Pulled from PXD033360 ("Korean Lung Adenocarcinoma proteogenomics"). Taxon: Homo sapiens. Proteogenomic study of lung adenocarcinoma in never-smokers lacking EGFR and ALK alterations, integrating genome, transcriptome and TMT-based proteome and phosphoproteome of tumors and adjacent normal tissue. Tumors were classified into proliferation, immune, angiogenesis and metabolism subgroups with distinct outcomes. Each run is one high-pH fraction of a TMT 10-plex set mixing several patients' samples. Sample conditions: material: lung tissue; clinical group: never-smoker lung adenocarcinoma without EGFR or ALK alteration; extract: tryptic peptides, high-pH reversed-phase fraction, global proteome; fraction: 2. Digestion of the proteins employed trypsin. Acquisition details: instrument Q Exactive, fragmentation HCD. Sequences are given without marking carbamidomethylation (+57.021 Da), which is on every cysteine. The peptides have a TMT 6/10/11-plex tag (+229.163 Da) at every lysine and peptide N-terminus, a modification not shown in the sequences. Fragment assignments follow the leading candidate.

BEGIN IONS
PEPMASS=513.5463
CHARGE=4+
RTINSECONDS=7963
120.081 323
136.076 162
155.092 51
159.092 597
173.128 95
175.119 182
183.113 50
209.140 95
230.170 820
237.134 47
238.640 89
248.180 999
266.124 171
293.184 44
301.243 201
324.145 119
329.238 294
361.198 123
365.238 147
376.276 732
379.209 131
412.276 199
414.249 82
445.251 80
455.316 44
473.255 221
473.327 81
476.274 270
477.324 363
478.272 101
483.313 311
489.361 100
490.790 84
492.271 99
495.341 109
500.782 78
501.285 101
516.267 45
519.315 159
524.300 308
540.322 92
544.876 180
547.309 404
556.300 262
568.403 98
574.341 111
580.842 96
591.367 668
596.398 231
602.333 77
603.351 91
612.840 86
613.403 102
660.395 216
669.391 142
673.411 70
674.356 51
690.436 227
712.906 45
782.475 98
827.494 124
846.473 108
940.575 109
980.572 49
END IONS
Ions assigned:
mz,ion
376.276,y1 +K
477.324,y2 +T
591.367,y3 +N
690.436,y4 +V
827.494,y5 +H
414.249,y5 2+
940.575,y6 +L
603.351,y8 2+ +HQ
329.238,b1 +V
476.274,b2 +M[+15.9949]
547.309,b3 +A
660.395,b4 +L
846.473,b5 +W
492.271,b6 2+ +H
556.300,b7 2+ +Q
612.840,b8 2+ +L
574.341,y3-NH3
673.411,y4-NH3
412.276,b2-CH4SO
483.313,b3-CH4SO
596.398,b4-CH4SO
782.475,b5-CH4SO
301.243,a1
519.315,a3
209.140,internal HV-CO
237.134,internal HV
266.124,internal HQ
324.145,internal WH
379.209,internal HQL
516.267,internal HQLH
159.092,Imm-W
230.170,cleaved tag
Proposed peptides:
- VM[+15.9949]ALWHQLHVNTK (0.99)
Mods: oxidation on M2
Explained intensity: 63%
Bonds covered: 12 of 12
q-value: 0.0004
Source protein: Microtubule-actin cross-linking factor 1, isoforms 1/2/3/4/5 (MACF1, Q9UPN3)
Residues: 943-955
Protein's organism: Homo sapiens
Neutral mass: 2050.156 Da
Order taken from the database: none